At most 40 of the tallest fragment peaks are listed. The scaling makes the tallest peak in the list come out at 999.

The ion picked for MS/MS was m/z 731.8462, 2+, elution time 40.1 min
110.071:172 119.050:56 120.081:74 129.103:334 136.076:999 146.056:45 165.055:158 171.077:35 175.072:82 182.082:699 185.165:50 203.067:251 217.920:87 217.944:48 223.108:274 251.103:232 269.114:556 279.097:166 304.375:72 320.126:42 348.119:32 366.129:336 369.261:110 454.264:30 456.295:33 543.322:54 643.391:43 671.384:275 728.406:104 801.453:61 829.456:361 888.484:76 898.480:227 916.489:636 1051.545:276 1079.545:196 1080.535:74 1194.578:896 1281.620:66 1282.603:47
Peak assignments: y1 = 182.082, y2 = 269.114, b3 = 369.261, b4 = 456.295, b5 = 543.322, b6 = 671.384, b7 = 728.406, b8 = 829.456, b9 = 916.489, b10 = 1079.545, b11 = 1194.578, b12 = 1281.620, y2-18 = 251.103, y3-18 = 366.129, b9-18 = 898.480, a2 = 185.165, a6 = 643.391, internal SS = 175.072, internal DS = 203.067, internal YD = 279.097, imm. Y = 136.076
Likeliest peptide: VLRSSQGTSYDSY - 99%
Precursor mass error: +2.9 ppm | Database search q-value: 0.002 | Source protein: Gem-associated protein 4 (GEMIN4, P57678) | Residues: 334-346 | Protein's organism: Homo sapiens | Measured neutral mass: 1461.678 Da | Order not shown by the fragments: V1-R3

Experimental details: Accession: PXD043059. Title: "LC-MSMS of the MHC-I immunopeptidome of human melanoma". The sample was prepared from Homo sapiens. Sample conditions: extract: MHC class I immunoprecipitated peptides. Take into account that no protease digestion was applied to these peptides. Source instrument: orbitrap.